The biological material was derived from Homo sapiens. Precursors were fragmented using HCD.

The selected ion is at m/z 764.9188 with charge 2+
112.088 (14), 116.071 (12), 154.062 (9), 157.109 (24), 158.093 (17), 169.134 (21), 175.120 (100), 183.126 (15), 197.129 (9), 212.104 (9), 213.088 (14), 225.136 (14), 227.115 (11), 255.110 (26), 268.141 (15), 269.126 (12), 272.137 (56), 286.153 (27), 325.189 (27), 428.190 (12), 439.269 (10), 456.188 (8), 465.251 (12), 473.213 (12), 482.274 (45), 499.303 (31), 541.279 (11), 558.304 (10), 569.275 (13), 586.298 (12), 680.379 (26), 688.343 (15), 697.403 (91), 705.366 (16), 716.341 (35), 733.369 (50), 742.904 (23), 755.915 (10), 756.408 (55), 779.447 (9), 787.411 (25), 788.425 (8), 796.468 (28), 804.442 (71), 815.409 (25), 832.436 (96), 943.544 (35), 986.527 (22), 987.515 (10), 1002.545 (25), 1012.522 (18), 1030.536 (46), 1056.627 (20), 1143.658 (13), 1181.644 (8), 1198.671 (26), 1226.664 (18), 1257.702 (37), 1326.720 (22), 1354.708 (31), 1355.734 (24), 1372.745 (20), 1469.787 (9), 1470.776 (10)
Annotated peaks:
- y1, 175.120
- y4, 499.303
- y6, 697.403
- y7, 796.468
- y8, 943.544
- y9, 1056.627
- y10, 1143.658
- y11, 1257.702
- b2, 272.137
- b4, 473.213
- b5, 586.298
- b6, 733.369
- b7, 832.436
- b8(2+), 465.251
- b9, 1030.536
- b11, 1226.664
- b12, 1354.708
- y1-H2O, 157.109
- y1-NH3, 158.093
- y2-NH3, 286.153
- y4-NH3, 482.274
- y6-NH3, 680.379
- y7-NH3, 779.447
- b2-NH3, 255.110
- b4-NH3, 456.188
- b5-NH3, 569.275
- b6-NH3, 716.341
- b7-NH3, 815.409
- b9-H2O, 1012.522
- a5, 558.304
- a7, 804.442
- a9, 1002.545
- a11, 1198.671
- a12, 1326.720
- prec-H2O(2+), 755.915
- prec-NH3(2+), 756.408
- int VP-CO, 169.134
- int VP, 197.129
- int PVQ, 325.189
- immonium R-NH3, 112.088
Match: RDNSLFVPTPVQR
Estimated confidence: confident, 99%
Alternatives: none found
Theoretical neutral mass: 1527.8158 Da
Intensity explained: 79%
Bonds covered: 10 of 12
Measured neutral mass: 1527.823 Da